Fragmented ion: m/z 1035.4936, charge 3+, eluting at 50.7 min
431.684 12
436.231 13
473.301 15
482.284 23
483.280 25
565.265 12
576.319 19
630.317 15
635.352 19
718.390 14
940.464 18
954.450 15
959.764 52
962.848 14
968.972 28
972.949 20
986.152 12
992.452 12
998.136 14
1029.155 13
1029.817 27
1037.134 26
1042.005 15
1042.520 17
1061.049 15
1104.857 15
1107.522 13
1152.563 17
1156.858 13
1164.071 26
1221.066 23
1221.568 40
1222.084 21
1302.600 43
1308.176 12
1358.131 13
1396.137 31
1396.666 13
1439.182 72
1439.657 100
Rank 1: LISWYDNEFGYSN[Deamidated]RVVDLMVHMASKE
Probability correct: 70%
Also possible: something else (30%)
Neutral mass: 3103.459 Da
Peaks accounted for:
ion	m/z
y24^2	1439.657
y21^2	1221.568
y23^2	1396.137
y17^2	968.972
p-17^3	1029.817
y20^2	1164.071
b4-18	482.284
b16^2	972.949
y16^2	940.464
b19^2	1152.563
y18^2	1042.520
y11^2	630.317
y5	565.265

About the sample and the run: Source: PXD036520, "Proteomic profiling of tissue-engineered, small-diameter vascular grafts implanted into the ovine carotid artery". The specimen is from Ovis aries. Proteomic profiling of biodegradable small-diameter tissue-engineered vascular grafts explanted from the sheep carotid artery after long-term implantation, to find molecular signatures of graft remodelling or failure. Grafts are compared with intact contralateral carotid arteries from the same animals. Enzyme used for proteolysis: trypsin. The data come from timsTOF Pro.